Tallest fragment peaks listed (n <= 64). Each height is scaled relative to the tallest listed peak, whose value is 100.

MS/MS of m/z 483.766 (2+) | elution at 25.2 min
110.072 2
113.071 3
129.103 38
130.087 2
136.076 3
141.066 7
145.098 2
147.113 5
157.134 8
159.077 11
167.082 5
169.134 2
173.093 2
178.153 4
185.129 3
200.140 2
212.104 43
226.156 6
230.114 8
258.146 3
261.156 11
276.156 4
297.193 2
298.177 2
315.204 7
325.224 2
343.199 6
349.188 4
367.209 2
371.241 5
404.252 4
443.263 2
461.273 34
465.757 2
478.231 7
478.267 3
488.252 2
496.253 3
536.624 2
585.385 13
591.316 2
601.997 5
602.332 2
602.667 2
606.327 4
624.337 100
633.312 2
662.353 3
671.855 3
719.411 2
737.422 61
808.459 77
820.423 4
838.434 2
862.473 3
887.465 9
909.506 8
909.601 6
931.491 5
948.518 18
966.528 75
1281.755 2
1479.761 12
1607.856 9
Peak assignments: 147.113 is y1 +K | 276.156 is y2 +E | 404.252 is y3 +K | 461.273 is y4 +G | 624.337 is y5 +Y | 737.422 is y6 +L | 808.459 is y7 +A | 909.506 is y8 +T | 159.077 is b2 +GT | 230.114 is b3 +A | 343.199 is b4 +L | 820.423 is b8 | 129.103 is y1-H2O | 130.087 is y1-NH3 | 258.146 is y2-H2O | 443.263 is y4-H2O | 606.327 is y5-H2O | 719.411 is y6-H2O | 141.066 is b2-H2O | 212.104 is b3-H2O | 488.252 is b5-H2O | 315.204 is a4 | 966.528 is p | 145.098 is int(TA-CO) | 157.134 is int(AL-CO) | 173.093 is int(TA) | 185.129 is int(AL) | 349.188 is int(YGK) | 478.231 is int(YGKE) | 136.076 is immonium Y
Peptide call: GTALYGKEK, probability 99%
Modifications: none
Chemical formula: C43H71N11O14
Calculated mass: 965.5182 Da
Backbone bonds with an ion: 8 of 8
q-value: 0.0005
Source protein: Protein mono-ADP-ribosyltransferase PARP14 (PARP14, Q460N5)
Taxon: Homo sapiens
Precursor neutral mass: 965.517 Da
Stretches of unproven order: none

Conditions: This one is from Homo sapiens. Sample details: strain: ECN90 beta-cell line; material: pancreatic beta cells; treatment: interferon-alpha; fraction: odd HPLC fractions pool. The peptides were measured without protease digestion. Measured on Q Exactive HF.